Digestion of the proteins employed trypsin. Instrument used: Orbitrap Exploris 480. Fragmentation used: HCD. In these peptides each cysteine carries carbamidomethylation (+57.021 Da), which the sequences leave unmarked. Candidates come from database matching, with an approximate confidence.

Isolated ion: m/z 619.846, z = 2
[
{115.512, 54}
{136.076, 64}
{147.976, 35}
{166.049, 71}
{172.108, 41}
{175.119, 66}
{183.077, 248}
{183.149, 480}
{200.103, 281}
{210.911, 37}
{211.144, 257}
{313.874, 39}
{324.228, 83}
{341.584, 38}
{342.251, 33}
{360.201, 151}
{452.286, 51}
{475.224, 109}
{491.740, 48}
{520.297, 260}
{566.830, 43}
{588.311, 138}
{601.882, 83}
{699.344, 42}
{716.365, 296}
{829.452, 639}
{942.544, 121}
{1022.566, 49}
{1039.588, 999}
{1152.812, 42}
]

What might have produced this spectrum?
AQPILQIDNAR
Probability: 99%
Alternative assignments: -

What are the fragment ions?
172.108: a2, 175.119: y1, 183.077: b2-NH3, 183.149: int. PI-CO, 200.103: b2, 211.144: int. PI, 324.228: int. PIL, 360.201: y3, 452.286: int. QPIL, 475.224: y4, 520.297: y9^2, 588.311: y5, 699.344: y6-NH3, 716.365: y6, 829.452: y7, 942.544: y8, 1022.566: y9-NH3, 1039.588: y9

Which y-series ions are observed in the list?
y1, y3, y4, y5, y6, y7, y8 and y9.

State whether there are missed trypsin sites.
None were missed.

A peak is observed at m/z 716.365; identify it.
That's y6 at m/z 716.365, in other words the last 6 residues (QIDNAR), charge 1+.

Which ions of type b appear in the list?
b2.